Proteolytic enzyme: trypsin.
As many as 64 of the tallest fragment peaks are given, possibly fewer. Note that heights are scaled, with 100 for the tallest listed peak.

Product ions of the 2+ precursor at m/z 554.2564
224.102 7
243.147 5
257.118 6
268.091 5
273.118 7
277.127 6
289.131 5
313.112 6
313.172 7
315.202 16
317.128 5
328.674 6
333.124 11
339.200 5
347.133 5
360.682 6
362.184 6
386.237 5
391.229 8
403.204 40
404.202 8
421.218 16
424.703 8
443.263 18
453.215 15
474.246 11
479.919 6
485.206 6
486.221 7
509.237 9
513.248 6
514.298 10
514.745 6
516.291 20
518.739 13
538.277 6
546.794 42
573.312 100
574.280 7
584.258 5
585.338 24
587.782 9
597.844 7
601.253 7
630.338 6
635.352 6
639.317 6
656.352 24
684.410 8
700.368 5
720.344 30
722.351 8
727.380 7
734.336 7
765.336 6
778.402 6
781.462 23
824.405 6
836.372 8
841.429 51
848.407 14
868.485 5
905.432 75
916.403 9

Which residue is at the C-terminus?
R, that is, arginine.

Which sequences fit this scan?
AMGGAM(ox)GINNR, probability 99%

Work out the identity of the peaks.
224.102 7 unassigned
243.147 5 unassigned
257.118 6 unassigned
268.091 5 unassigned
273.118 7 unassigned
277.127 6 unassigned
289.131 5 a4
313.112 6 unassigned
313.172 7 unassigned
315.202 16 unassigned
317.128 5 b4
328.674 6 unassigned
333.124 11 int GGAM(ox)
339.200 5 unassigned
347.133 5 unassigned
360.682 6 y6^2
362.184 6 unassigned
386.237 5 unassigned
391.229 8 unassigned
403.204 40 y3
404.202 8 unassigned
421.218 16 y9-64^2
424.703 8 y8^2
443.263 18 unassigned
453.215 15 y9^2
474.246 11 unassigned
479.919 6 unassigned
485.206 6 unassigned
486.221 7 unassigned
509.237 9 unassigned
513.248 6 unassigned
514.298 10 unassigned
514.745 6 unassigned
516.291 20 y4
518.739 13 y10^2
538.277 6 unassigned
546.794 42 unassigned
573.312 100 y5
574.280 7 unassigned
584.258 5 unassigned
585.338 24 unassigned
587.782 9 unassigned
597.844 7 unassigned
601.253 7 unassigned
630.338 6 unassigned
635.352 6 unassigned
639.317 6 unassigned
656.352 24 y6-64
684.410 8 unassigned
700.368 5 unassigned
720.344 30 y6
722.351 8 unassigned
727.380 7 unassigned
734.336 7 unassigned
765.336 6 unassigned
778.402 6 unassigned
781.462 23 unassigned
824.405 6 unassigned
836.372 8 unassigned
841.429 51 y9-64
848.407 14 y8
868.485 5 unassigned
905.432 75 y9
916.403 9 unassigned

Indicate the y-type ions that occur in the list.
y3, y4, y5, y6, y8, y9 and y10.